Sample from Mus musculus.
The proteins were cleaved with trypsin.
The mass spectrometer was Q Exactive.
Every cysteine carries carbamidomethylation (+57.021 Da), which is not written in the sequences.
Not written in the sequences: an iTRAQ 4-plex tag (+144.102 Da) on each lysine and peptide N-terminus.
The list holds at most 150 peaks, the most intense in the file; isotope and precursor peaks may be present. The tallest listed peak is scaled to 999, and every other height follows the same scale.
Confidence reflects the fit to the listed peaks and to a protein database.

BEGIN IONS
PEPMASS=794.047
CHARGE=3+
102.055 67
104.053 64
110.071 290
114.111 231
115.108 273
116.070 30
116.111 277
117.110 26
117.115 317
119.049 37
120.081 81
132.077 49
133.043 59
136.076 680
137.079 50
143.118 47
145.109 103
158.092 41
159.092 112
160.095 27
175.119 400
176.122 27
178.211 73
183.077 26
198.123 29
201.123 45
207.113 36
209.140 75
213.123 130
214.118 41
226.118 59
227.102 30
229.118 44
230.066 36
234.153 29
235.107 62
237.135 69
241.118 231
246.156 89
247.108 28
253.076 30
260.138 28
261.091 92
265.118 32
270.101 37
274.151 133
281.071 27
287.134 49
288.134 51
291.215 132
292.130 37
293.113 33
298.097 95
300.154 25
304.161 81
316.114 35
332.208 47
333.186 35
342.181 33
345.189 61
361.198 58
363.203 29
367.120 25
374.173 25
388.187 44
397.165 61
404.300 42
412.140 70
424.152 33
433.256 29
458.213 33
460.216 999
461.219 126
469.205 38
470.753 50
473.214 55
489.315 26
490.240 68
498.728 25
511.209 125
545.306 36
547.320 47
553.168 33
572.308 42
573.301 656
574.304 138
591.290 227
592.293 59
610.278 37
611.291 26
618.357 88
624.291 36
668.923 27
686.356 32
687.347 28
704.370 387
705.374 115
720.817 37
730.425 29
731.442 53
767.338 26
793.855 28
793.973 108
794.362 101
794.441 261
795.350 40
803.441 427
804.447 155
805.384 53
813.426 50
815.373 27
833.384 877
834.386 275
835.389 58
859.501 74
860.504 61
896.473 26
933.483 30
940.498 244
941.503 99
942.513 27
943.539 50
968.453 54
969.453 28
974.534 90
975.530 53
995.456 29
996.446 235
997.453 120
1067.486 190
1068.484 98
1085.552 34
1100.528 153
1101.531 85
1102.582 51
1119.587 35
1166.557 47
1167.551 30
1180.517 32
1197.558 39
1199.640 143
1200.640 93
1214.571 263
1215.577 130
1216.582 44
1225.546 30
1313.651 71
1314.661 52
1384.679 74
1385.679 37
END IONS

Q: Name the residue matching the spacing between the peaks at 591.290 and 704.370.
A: Gap of 113.080 observed, consistent with residue mass 113.084 for leucine or isoleucine (L/I).

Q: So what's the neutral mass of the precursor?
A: Subtract 1.00728 from the m/z and multiply the result by 3: 2379.119 Da.

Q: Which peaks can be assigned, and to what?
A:
Imm-E: 102.055
Imm-M: 104.053
Imm-H: 110.071
reporter ion: 114.111
reporter ion: 115.108
reporter ion: 116.111
reporter ion: 117.110
reporter ion: 117.115
Imm-C(cam): 133.043
Imm-Y: 136.076
Imm-Y M+1: 137.079
intact tag: 145.109
y1-NH3: 158.092
Imm-W: 159.092
Imm-W M+1: 160.095
y1: 175.119
y1 M+1: 176.122
internal DI-CO: 201.123
internal YA-CO: 207.113
internal HV-CO: 209.140
internal VN: 214.118
internal DI: 229.118
internal YA: 235.107
internal HV: 237.135
a1: 246.156
internal TW-CO: 260.138
internal ME: 261.091
internal EY-CO: 265.118
internal CH-CO: 270.101
b1: 274.151
y2-NH3: 287.134
internal TW: 288.134
internal EY: 293.113
internal CH: 298.097
internal ADI: 300.154
y2: 304.161
b2: 345.189
internal IME: 374.173
internal CHV: 397.165
internal NCH: 412.140
internal MEY: 424.152
b3: 460.216
b3 M+1: 461.219
y7++: 470.753
y3-NH3: 473.214
y3: 490.240
internal VNCH: 511.209
a4: 545.306
b4: 573.301
b4 M+1: 574.304
y4: 591.290
y4 M+1: 592.293
y5-H2O: 686.356
y5-NH3: 687.347
y5: 704.370
y5 M+1: 705.374
y6: 803.441
y6 M+1: 804.447
a6: 805.384
b6-H2O: 815.373
b6: 833.384
b6 M+1: 834.386
b6 M+2: 835.389
y7: 940.498
y7 M+1: 941.503
y7 M+2: 942.513
a7: 968.453
a7 M+1: 969.453
b7: 996.446
b7 M+1: 997.453
b8: 1067.486
b8 M+1: 1068.484
y8: 1100.528
y8 M+1: 1101.531
b9: 1166.557
b9 M+1: 1167.551
y9-NH3: 1197.558
y9: 1214.571
y9 M+1: 1215.577
y9 M+2: 1216.582
y10: 1313.651
y10 M+1: 1314.661
y11: 1384.679
y11 M+1: 1385.679

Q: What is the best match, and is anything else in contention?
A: EADIMEYAVNCHVITWER
Confidence in the match: 99%